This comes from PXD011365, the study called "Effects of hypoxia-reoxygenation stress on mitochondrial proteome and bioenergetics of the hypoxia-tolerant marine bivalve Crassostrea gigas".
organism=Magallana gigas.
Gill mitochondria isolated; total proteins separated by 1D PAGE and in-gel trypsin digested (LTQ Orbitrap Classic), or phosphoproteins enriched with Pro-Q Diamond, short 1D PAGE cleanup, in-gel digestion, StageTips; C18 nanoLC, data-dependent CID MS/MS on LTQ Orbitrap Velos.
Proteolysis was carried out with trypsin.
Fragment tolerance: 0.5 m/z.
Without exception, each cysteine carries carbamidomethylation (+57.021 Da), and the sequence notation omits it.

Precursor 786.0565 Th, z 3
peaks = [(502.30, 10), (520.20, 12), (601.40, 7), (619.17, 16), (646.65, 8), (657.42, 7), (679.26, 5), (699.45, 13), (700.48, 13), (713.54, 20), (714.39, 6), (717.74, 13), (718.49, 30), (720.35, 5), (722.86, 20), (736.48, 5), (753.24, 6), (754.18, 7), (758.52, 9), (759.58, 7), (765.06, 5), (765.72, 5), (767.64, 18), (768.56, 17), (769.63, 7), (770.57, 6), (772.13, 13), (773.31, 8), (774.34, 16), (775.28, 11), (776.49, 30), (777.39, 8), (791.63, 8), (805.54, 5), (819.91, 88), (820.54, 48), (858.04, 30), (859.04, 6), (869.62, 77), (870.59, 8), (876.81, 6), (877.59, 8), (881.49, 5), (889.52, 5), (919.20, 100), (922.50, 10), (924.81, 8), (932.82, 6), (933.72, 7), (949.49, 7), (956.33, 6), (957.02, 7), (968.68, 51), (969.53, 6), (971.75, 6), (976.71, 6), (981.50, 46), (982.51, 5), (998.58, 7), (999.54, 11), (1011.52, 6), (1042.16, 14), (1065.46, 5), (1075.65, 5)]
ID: GDTFVVVGFYNDASVQPGNNKK
Reliability: 0.90
PTMs: none
Theoretical neutral mass: 2355.1495 Da
Precursor error: -0.8 ppm
Bond coverage: 8 of 21
Taxon: Magallana gigas
Neutral mass: 2355.148 Da
Residues the ladder does not order: G1-T3, Y10-Q16, P17-K22
Annotated peaks:
mz,ion
520.20,b5
619.17,b6
657.42,y6
717.74,y13++
791.63,y14++
819.91,y15++
869.62,y16++
919.20,y17++
922.50,b9
968.68,y18++
1042.16,y19++